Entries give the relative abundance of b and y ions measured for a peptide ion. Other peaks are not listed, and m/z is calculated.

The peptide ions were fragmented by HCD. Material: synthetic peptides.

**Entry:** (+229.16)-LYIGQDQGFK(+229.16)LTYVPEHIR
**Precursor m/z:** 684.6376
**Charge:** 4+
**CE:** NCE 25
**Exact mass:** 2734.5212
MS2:
	651.357;100 y5
	326.182;36 y5++
	844.988;36 y12++
	619.402;29 b3
	804.482;21 b5
	913.489;21 y7
	993.559;21 b13++
	1043.093;21 b14++
	506.318;14 b2
	676.423;14 b4
	742.943;14 y10++
	750.426;14 y6
	804.961;14 b10++
	861.503;14 b11++
	919.509;14 b6
	966.531;14 y14++
	1014.537;14 y8
	816.477;7 y11++
	909.017;7 y13++
	912.027;7 b12++

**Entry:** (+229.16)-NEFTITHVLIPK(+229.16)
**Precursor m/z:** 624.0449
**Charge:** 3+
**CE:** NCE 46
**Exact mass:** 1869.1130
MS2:
	473.328;100 y2
	721.372;51 b4
	473.256;29 b2
	620.324;29 b3
	376.276;26 y1
	935.504;25 b6
	834.456;24 b5
	344.213;8 b1
	586.413;6 y3
	536.785;4 b7++
	699.497;3 y4
	798.565;1 y5

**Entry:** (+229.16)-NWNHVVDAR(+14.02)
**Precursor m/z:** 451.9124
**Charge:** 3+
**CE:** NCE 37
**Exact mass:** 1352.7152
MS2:
	260.172;100 y2
	644.335;62 b3
	474.267;34 y4
	573.336;21 y5
	344.213;20 b1
	530.292;18 b2
	189.135;16 y1
	391.201;15 b4++
	375.199;9 y3
	781.394;5 b4
	583.301;3 b8++
	710.394;3 y6
	355.701;2 y6++

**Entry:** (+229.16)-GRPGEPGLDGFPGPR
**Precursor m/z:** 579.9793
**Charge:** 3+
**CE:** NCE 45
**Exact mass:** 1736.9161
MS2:
	630.336;100 y6
	554.801;70 b9++
	583.312;47 b10++
	1012.521;35 y10
	175.119;27 y1
	363.708;26 b5++
	745.363;24 y7
	915.468;22 y9
	440.746;19 b7++
	1108.595;13 b9
	1165.616;12 b10
	726.410;11 b5
	222.150;10 b2++
	497.288;10 b8++
	272.172;9 y2
	329.193;9 y3
	880.484;9 b7
	656.846;8 b11++
	858.447;8 y8
	299.187;7 b4++
	443.293;7 b2
	573.314;7 y5
	1295.638;7 y13
	412.235;5 b6++
	213.627;4 y4++
	571.285;4 y11++
	597.367;4 b4
	1198.585;3 y12
	287.161;2 y5++
	782.409;2 b14++
	993.568;2 b8
	1312.685;2 b11
	270.676;1 b3++
	506.764;1 y10++
	733.883;1 b13++
	823.462;1 b6
	1141.564;1 y11

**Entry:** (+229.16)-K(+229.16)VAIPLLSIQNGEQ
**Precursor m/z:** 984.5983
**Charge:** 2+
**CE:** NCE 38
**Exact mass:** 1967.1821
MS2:
	870.618;100 b4
	757.534;74 b3
	640.939;59 b8++
	597.423;51 b7++
	587.428;27 b1
	686.497;23 b2
	147.076;22 y1
	1080.755;17 b6
	1193.839;13 b7
	1280.871;13 b8
	761.510;8 b10++
	447.183;5 y4
	575.242;5 y5
	333.140;3 y3
	697.481;3 b9++
	967.670;3 b5
	1393.955;3 b9
	276.119;2 y2
	818.532;2 b11++
	847.042;2 b12++
	1522.013;2 b10
	1098.579;1 y10

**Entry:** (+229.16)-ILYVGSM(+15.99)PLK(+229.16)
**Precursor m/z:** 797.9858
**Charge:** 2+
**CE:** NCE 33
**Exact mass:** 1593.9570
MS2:
	343.254;100 b1
	456.338;86 b2
	586.413;85 y3
	619.402;84 b3
	718.470;57 b4
	376.276;52 y1
	877.501;24 y6
	862.524;20 b6
	775.492;18 b5
	976.570;10 y7
	1009.559;10 b7
	1139.633;10 y8
	1252.717;9 y9
	733.448;6 y4
	820.480;6 y5
	489.360;3 y2
	1219.696;3 b9
	488.789;1 y7++

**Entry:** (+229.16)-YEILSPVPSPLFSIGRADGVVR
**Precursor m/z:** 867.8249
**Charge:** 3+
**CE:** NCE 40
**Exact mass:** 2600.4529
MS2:
	522.276;100 b2
	430.277;89 y4
	635.360;67 b3
	835.476;61 b5
	175.119;60 y1
	748.444;48 b4
	785.939;35 y15++
	393.234;27 b1
	1031.597;23 b7
	883.999;20 y17++
	927.515;15 y18++
	1040.599;11 y20++
	693.896;10 y13++
	984.057;9 y19++
	616.341;8 y6
	1215.682;8 b9
	932.529;7 b6
	1214.178;6 b21++
	545.304;5 y5
	1086.599;5 b18++
	1029.580;4 y10
	1115.109;4 b19++
	274.187;3 y2
	471.778;3 y9++
	737.412;3 y14++

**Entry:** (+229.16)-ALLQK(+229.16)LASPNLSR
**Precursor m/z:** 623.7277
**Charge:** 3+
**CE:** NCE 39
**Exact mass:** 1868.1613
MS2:
	175.119;100 y1
	506.850;77 b5++
	301.207;75 b1
	642.426;70 b8++
	598.910;66 b7++
	414.291;62 b2
	563.392;59 b6++
	747.974;44 b10++
	527.375;34 b3
	744.400;32 y7
	586.331;28 y5
	673.363;25 y6
	728.446;23 y11++
	848.032;23 b12++
	784.988;21 y12++
	671.904;19 y10++
	655.434;18 b4
	607.875;17 y9++
	262.151;15 y2
	375.235;7 y3
	804.516;7 b11++
	489.278;3 y4
	1196.813;2 b7
	1214.742;2 y9
	429.246;1 y8++
	690.953;1 b9++
	1012.692;1 b5

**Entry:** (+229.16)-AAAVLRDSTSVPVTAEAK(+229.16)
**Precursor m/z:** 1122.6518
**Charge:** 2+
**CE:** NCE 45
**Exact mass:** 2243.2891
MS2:
	443.282;100 b3
	542.350;78 b4
	372.244;50 b2
	376.276;38 y1
	447.313;34 y2
	301.207;32 b1
	655.434;30 b5
	926.562;16 b7
	944.561;16 y7
	647.393;9 y4
	748.440;9 y5
	576.355;8 y3
	811.535;8 b6
	1201.674;7 b10
	1300.742;4 b11
	1043.630;3 y8
	1114.642;3 b9

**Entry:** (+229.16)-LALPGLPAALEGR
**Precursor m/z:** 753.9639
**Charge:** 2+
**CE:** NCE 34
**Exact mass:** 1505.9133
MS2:
	980.552;100 y10
	414.291;71 b2
	527.375;57 b3
	343.254;33 b1
	1164.674;33 y12
	794.534;23 b6
	232.140;19 y2
	1093.636;19 y11
	713.394;17 y7
	681.450;11 b5
	175.119;8 y1
	883.500;7 y9
	1033.661;5 b9
	826.478;3 y8
	962.624;3 b8
	1275.787;3 b11
	361.183;2 y3
	474.267;2 y4
	545.304;2 y5
	1146.745;2 b10
	616.341;1 y6

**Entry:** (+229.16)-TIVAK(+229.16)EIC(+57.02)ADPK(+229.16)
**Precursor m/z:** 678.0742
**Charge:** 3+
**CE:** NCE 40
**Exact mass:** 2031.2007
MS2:
	473.328;100 y2
	780.447;23 b10++
	550.858;15 b6++
	331.218;13 b1
	444.302;12 b2
	543.370;11 b3
	376.276;10 y1
	614.407;7 b4
	486.336;5 b5++
	607.400;4 b7++
	687.415;4 b8++
	819.423;4 y5
	932.507;3 y6
	1100.708;3 b6
	1559.887;3 b10
	588.355;2 y3
	659.393;2 y4
	722.934;2 b9++
	745.426;2 y9++
	794.960;2 y10++
	851.502;2 y11++
	1061.550;2 y7
	971.665;1 b5
	1213.792;1 b7

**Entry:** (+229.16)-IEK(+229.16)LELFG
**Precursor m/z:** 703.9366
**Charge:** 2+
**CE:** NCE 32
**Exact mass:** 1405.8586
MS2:
	536.344;100 b5++
	592.886;79 b6++
	666.421;48 b7++
	471.823;11 b4++
	1064.619;11 y7
	343.254;10 b1
	472.297;9 b2
	935.576;6 y6
	223.108;4 y2
	1071.681;4 b5
	829.555;2 b3
	942.639;2 b4
	1184.766;2 b6

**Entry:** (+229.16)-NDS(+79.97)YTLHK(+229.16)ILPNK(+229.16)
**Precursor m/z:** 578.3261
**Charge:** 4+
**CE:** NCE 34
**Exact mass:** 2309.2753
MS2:
	587.371;100 y3
	537.616;16 b9+++
	575.311;16 b10+++
	585.902;15 y6++
	499.922;13 b8+++
	294.189;11 y3++
	654.432;11 y7++
	376.276;10 y1
	700.456;8 y4
	490.319;7 y2
	436.624;4 y7+++
	813.540;4 y5
	570.750;3 b7++
	459.240;2 b2
	562.355;2 y10+++
	710.974;2 y8++
	344.213;1 b1
	350.731;1 y4++